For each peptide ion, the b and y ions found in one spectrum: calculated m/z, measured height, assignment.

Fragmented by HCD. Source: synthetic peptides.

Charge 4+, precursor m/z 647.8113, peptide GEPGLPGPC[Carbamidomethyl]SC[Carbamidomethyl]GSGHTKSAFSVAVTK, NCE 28
147.113, 4 [y1]
187.071, 5 [b2]
248.160, 5 [y2]
284.124, 1 [b3]
341.146, 2 [b4]
347.229, 1 [y3]
418.266, 2 [y4]
454.230, 11 [b5]
546.275, 2 [y16³⁺]
575.286, 2 [y17³⁺]
604.366, 2 [y6]
660.980, 10 [y19³⁺]
666.867, 2 [y13²⁺]
679.988, 6 [y20³⁺]
712.338, 100 [y21³⁺]
738.894, 8 [y15²⁺]
750.033, 3 [y22³⁺]
751.435, 2 [y7]
801.391, 11 [y24³⁺]
818.909, 6 [y16²⁺]
862.425, 12 [y17²⁺]
909.504, 3 [y9]
942.441, 4 [y18²⁺]
990.967, 2 [y19²⁺]
1019.478, 4 [y20²⁺]
1068.004, 6 [y21²⁺]

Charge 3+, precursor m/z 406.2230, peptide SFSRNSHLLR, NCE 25
175.119, 8 [y1]
235.108, 4 [b2]
269.677, 8 [y4²⁺]
288.203, 12 [y2]
401.287, 38 [y3]
408.691, 15 [b7²⁺]
491.781, 100 [y8²⁺]
538.346, 4 [y4]
565.315, 23 [y9²⁺]
679.316, 8 [b6]

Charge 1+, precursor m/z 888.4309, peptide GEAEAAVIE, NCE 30
148.060, 6 [y1]
187.071, 20 [b2]
258.108, 53 [b3]
261.145, 27 [y2]
387.151, 22 [b4]
458.188, 22 [b5]
529.225, 100 [b6]
628.294, 54 [b7]
741.378, 9 [b8]

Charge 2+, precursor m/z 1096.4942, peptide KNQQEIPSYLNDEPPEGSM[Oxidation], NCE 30
166.053, 5 [y1]
253.085, 4 [y2]
310.107, 4 [y3]
371.204, 2 [b3]
499.262, 3 [b4]
536.202, 13 [y5]
628.305, 6 [b5]
633.255, 100 [y6]
741.389, 38 [b6]
762.297, 2 [y7]
838.442, 2 [b7]
925.474, 2 [b8]
991.367, 1 [y9]
1088.537, 4 [b9]
1104.451, 1 [y10]
1201.621, 4 [b10]
1315.664, 1 [b11]
1430.691, 1 [b12]
1451.599, 3 [y13]
1559.734, 3 [b13]

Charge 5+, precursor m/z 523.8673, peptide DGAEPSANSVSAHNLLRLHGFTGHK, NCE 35
147.113, 52 [y1]
173.056, 100 [b2]
244.093, 73 [b3]
284.172, 12 [y2]
341.193, 6 [y3]
373.135, 37 [b4]
442.241, 9 [y4]
470.188, 4 [b5]
510.620, 29 [y13³⁺]
526.791, 4 [y9²⁺]
534.299, 16 [y14³⁺]
557.220, 6 [b6]
563.310, 65 [y15³⁺]
583.333, 8 [y10²⁺]
589.309, 5 [y5]
596.332, 26 [y16³⁺]
625.343, 24 [y17³⁺]
628.257, 5 [b7]
639.875, 19 [y11²⁺]
646.331, 19 [y6]
663.357, 23 [y18³⁺]
687.036, 8 [y19³⁺]
696.897, 50 [y12²⁺]
716.047, 15 [y20³⁺]
748.398, 5 [y21³⁺]
765.426, 31 [y13²⁺]
800.945, 17 [y14²⁺]
844.461, 70 [y15²⁺]
893.995, 13 [y16²⁺]
937.511, 11 [y17²⁺]

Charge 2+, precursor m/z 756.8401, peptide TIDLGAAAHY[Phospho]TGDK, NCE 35
147.113, 33 [y1]
215.139, 46 [b2]
319.161, 9 [y3]
330.166, 100 [b3]
592.261, 19 [y11²⁺]
649.774, 17 [y12²⁺]
663.239, 48 [y5]
800.297, 60 [y6]
871.335, 33 [y7]
942.372, 48 [y8]
1013.409, 19 [y9]
1070.430, 86 [y10]
1183.514, 32 [y11]
1298.541, 42 [y12]

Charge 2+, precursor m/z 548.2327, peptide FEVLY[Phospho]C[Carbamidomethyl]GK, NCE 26
204.134, 1 [y2]
277.118, 81 [b2]
360.643, 4 [y5²⁺]
364.165, 8 [y3]
376.187, 17 [b3]
410.177, 15 [y6²⁺]
489.271, 2 [b4]
607.195, 32 [y4]
720.279, 57 [y5]
732.300, 1 [b5]
819.347, 100 [y6]
948.390, 10 [y7]

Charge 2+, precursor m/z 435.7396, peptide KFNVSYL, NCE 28
132.102, 100 [y1]
276.171, 3 [b2]
288.661, 5 [b5²⁺]
295.165, 46 [y2]
382.197, 3 [y3]
390.214, 8 [b3]
489.282, 25 [b4]
576.314, 52 [b5]
739.377, 60 [b6]

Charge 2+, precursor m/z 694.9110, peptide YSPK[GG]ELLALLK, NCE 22
147.113, 1 [y1]
251.103, 3 [b2]
260.197, 1 [y2]
444.318, 1 [y4]
569.863, 100 [y9²⁺]
613.379, 5 [y10²⁺]
799.529, 2 [y7]
945.504, 1 [b7]
1129.625, 2 [b9]
1138.719, 5 [y9]
1242.709, 1 [b10]

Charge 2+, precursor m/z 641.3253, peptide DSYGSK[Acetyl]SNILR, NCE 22
175.119, 15 [y1]
203.066, 7 [b2]
288.203, 20 [y2]
366.130, 7 [b3]
401.287, 5 [y3]
423.151, 13 [b4]
430.253, 4 [y7²⁺]
458.764, 10 [y8²⁺]
510.183, 6 [b5]
515.330, 12 [y4]
540.296, 100 [y9²⁺]
583.812, 8 [y10²⁺]
602.362, 41 [y5]
680.289, 8 [b6]
767.321, 4 [b7]
772.468, 23 [y6]
859.500, 24 [y7]
881.364, 2 [b8]
916.521, 76 [y8]
994.448, 10 [b9]
1079.584, 8 [y9]
1107.532, 6 [b10]